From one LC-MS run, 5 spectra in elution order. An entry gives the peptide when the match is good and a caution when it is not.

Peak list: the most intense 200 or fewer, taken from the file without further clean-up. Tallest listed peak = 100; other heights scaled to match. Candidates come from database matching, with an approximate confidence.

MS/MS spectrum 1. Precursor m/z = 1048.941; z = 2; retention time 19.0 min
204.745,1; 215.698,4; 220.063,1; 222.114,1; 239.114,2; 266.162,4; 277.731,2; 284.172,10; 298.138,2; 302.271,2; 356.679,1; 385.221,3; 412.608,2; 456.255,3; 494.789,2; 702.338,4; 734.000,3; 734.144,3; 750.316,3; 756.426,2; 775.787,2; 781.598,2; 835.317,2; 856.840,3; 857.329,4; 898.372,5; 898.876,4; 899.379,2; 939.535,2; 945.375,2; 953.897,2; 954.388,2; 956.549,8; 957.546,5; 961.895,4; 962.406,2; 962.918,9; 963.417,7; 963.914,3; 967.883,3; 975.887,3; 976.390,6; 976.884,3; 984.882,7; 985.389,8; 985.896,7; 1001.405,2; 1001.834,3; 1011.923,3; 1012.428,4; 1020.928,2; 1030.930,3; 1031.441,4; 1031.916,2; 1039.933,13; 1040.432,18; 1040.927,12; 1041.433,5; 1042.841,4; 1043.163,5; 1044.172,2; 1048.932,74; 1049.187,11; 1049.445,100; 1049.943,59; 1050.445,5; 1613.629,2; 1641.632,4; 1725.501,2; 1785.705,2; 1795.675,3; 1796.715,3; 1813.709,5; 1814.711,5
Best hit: [Carbamidomethyl]-DEYERHNSYTC[Carbamidomethyl]EATHK
How sure: 0.25
Other candidates: D[Carbamidomethyl]EYERHNSYTC[Carbamidomethyl]EATHK (confidence 0.10)
These differ only in where the modification sits.
Peak labels (first sequence):
y2: 284.172
y3: 385.221
y4: 456.255
y15²⁺: 962.918
b5: 750.316
b7: 1001.405
b12: 1641.632
b13²⁺: 856.840
b14: 1813.709
b15²⁺: 975.887
y2-H2O: 266.162
y15-H2O²⁺: 953.897
y15-NH3²⁺: 954.388
b14-H2O: 1795.675
b14-NH3: 1796.715
a12: 1613.629
a14: 1785.705
precursor-H2O²⁺: 1039.933
precursor-NH3²⁺: 1040.432
internal-TH: 239.114
y15²⁺ M+1: 963.417
y15²⁺ M+2: 963.914
b15²⁺ M+1: 976.390
b15²⁺ M+2: 976.884
precursor-NH3²⁺ M+1: 1040.927
precursor-NH3²⁺ M+2: 1041.433
b14 M+1: 1814.711

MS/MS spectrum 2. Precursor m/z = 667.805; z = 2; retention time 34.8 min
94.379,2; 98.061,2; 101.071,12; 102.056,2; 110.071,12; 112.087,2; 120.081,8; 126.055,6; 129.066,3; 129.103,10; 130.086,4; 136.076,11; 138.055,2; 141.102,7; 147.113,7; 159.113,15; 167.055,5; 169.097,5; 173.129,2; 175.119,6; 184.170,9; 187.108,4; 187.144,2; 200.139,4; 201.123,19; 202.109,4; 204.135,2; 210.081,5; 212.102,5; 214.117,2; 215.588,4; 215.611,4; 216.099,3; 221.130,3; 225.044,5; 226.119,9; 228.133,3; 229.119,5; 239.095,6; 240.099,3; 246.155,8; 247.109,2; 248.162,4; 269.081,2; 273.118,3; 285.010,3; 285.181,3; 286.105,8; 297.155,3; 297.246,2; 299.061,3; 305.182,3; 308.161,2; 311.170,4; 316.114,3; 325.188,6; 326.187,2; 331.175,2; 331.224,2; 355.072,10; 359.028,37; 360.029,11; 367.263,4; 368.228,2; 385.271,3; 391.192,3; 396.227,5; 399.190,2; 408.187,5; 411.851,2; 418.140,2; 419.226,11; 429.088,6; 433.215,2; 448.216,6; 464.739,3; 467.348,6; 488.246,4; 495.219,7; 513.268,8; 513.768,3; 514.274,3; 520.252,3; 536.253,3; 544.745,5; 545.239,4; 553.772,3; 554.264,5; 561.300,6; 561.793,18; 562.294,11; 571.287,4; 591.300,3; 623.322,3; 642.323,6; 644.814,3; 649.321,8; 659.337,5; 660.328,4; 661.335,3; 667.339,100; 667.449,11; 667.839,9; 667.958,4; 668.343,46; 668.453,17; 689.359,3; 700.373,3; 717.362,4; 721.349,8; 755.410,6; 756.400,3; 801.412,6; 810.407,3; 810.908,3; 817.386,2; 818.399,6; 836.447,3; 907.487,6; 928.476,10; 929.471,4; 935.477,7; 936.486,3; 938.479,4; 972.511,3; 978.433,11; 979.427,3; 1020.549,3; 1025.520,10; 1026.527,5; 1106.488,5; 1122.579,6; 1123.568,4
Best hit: DIQC[Carbamidomethyl]EQLSDAR
How sure: 0.90
Other candidates: none found
Modified residues: carbamidomethylation on C4 | Theoretical neutral mass: 1333.5932 Da | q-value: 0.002 | Protein: Ribonuclease inhibitor (Rnh1, Q91VI7)
Peak labels:
y1: 175.119
y2: 246.155
y4: 448.216
y5: 561.300
y6: 689.359
y7: 818.399
y8: 978.433
y9: 1106.488
b2: 229.119
y9-H2O²⁺: 544.745
y9-NH3²⁺: 545.239
a2: 201.123
Imm-Q: 101.071
Imm-E: 102.056
Imm-R-NH3: 112.087

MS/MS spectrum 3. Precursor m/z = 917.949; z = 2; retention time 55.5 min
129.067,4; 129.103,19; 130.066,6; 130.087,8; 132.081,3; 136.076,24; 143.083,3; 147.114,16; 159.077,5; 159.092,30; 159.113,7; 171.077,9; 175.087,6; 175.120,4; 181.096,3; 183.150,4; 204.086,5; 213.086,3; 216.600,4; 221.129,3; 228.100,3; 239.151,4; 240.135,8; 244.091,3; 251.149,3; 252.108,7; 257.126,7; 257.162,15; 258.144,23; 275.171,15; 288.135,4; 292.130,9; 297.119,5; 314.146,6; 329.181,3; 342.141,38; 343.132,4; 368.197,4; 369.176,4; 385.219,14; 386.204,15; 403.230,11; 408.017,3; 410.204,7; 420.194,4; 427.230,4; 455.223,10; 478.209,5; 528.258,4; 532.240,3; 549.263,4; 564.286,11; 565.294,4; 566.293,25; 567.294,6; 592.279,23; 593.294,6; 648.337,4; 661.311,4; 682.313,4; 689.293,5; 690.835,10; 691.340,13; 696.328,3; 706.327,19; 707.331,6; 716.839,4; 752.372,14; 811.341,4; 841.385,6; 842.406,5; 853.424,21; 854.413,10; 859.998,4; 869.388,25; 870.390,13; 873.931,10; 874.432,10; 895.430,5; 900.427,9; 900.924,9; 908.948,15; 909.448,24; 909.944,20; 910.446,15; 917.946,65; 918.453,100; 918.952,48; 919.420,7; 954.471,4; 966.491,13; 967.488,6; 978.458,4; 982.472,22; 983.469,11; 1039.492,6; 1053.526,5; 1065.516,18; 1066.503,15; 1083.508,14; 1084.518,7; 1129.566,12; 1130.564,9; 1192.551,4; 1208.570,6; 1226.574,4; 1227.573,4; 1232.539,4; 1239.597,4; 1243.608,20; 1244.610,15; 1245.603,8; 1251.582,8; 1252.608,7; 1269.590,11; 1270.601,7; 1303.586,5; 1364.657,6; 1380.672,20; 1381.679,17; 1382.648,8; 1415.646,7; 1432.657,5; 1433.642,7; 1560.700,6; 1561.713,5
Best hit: unknown

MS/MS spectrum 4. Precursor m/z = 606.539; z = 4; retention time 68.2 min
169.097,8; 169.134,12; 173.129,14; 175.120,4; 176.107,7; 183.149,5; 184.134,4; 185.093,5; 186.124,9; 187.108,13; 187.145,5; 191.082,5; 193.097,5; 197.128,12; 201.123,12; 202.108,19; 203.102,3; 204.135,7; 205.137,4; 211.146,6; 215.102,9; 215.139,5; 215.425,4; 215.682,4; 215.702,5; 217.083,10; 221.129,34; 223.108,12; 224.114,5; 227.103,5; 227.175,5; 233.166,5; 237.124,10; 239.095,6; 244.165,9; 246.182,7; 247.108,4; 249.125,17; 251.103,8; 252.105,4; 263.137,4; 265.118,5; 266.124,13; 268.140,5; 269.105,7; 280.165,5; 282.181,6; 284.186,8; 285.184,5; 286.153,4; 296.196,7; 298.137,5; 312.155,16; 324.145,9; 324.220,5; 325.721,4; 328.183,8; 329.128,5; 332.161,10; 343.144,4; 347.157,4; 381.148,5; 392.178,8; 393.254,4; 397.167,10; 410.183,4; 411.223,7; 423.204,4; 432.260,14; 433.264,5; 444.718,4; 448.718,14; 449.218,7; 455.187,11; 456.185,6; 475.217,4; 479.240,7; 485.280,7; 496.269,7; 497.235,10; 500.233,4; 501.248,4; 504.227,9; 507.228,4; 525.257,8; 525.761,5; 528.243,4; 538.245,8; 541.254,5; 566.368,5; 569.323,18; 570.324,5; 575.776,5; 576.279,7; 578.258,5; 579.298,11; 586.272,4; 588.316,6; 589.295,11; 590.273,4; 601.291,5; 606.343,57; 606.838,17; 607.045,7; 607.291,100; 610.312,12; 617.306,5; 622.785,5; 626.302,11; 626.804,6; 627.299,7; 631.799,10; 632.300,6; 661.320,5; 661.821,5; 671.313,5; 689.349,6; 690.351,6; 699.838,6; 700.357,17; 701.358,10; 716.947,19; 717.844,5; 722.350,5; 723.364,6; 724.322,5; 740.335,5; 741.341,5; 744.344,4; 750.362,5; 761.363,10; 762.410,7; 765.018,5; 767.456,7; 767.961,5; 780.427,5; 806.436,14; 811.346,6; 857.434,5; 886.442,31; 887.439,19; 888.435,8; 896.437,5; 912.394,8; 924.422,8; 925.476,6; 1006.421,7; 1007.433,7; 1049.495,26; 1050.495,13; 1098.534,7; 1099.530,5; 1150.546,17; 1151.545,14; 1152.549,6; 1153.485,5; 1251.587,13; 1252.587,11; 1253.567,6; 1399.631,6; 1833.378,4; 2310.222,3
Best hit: LSC[Carbamidomethyl]K[Carbamidomethyl]ASGYTFTTYWMHWVK
How sure: 0.60
Other candidates: [Carbamidomethyl]-LSC[Carbamidomethyl]KASGYTFTTYWMHWVK (confidence 0.10)
These differ only in where the modification sits.
Peak labels (first sequence):
y2: 246.182
y3: 432.260
y4: 569.323
y5: 700.357
y6: 886.442
y7: 1049.495
y7²⁺: 525.257
y8: 1150.546
y8²⁺: 575.776
y9: 1251.587
y9²⁺: 626.302
y10²⁺: 699.838
y11²⁺: 750.362
b2: 201.123
b5: 617.306
b7: 761.363
b8: 924.422
b3-H2O: 343.144
b7-NH3: 744.344
b9-H2O²⁺: 504.227
b10-NH3²⁺: 578.258
a2: 173.129
internal-WMH: 455.187
y3 M+1: 433.264
y7²⁺ M+1: 525.761
y4 M+1: 570.324
y8²⁺ M+1: 576.279
y9²⁺ M+1: 626.804
y5 M+1: 701.358
y6 M+1: 887.439
y6 M+2: 888.435
y7 M+1: 1050.495
y8 M+1: 1151.545
y8 M+2: 1152.549
y9 M+1: 1252.587

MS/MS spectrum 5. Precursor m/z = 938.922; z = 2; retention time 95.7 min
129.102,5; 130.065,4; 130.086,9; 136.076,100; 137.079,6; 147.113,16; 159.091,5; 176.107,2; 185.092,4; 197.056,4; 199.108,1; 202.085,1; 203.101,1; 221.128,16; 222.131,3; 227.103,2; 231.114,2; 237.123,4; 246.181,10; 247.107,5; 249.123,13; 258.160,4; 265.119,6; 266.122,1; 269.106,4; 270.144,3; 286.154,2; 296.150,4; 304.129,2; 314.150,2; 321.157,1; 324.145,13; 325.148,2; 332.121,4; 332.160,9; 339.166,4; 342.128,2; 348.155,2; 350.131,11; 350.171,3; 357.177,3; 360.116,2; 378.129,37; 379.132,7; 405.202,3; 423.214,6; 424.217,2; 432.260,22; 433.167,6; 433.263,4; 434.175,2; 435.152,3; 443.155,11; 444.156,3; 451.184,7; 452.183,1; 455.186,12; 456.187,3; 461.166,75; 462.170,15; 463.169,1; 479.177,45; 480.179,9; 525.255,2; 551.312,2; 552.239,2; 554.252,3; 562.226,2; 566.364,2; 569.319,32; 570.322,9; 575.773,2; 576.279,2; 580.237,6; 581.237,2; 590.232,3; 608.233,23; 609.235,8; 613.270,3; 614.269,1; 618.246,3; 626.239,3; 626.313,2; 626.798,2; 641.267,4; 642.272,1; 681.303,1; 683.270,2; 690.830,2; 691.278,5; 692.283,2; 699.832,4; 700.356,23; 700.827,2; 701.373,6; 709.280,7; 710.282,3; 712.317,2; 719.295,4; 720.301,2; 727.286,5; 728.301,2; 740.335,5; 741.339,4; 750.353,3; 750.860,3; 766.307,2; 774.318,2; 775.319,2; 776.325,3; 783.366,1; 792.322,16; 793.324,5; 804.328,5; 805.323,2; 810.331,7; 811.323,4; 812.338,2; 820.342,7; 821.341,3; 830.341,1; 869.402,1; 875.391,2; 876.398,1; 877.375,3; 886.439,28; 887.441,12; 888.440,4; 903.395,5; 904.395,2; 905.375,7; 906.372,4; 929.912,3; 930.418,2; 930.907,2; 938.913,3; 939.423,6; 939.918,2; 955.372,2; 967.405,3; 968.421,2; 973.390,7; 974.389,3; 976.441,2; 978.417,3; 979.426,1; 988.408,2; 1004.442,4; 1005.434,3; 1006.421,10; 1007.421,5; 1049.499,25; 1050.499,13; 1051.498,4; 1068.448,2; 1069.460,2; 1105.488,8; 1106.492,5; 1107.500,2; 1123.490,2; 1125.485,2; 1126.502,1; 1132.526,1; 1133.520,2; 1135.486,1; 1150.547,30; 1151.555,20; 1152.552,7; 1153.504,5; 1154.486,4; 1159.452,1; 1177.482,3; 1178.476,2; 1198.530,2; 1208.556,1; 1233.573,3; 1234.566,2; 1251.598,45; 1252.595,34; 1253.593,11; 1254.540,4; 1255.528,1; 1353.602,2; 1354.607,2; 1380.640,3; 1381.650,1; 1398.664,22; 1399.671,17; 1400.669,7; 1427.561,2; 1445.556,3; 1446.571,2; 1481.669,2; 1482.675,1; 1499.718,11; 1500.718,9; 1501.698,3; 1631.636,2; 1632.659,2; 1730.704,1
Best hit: no peptide assigned

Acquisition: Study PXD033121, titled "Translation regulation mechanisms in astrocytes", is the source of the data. Sample: Mus musculus. Digest: trypsin. Instrument used: Q Exactive HF. Fragmentation used: HCD.